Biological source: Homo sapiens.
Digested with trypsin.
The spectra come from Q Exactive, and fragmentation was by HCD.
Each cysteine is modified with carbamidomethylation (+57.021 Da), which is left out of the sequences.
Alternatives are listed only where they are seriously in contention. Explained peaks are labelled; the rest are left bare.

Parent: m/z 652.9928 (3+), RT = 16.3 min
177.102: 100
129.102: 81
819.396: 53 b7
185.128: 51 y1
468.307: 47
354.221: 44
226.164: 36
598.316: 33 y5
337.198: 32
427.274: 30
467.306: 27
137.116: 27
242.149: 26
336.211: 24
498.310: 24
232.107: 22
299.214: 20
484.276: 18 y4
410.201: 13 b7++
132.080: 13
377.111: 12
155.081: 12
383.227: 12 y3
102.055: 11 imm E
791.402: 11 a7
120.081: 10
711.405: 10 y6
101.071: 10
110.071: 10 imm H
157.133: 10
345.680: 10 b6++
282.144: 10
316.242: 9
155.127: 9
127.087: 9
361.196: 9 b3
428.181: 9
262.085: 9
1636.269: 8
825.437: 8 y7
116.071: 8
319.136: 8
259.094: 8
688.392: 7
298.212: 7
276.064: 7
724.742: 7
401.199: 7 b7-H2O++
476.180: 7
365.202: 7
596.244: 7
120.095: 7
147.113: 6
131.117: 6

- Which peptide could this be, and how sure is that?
  R[Label:13C(6)15N(4)]GHLSEEPSENINTPTR[Label:13C(6)15N(4)], probability 99%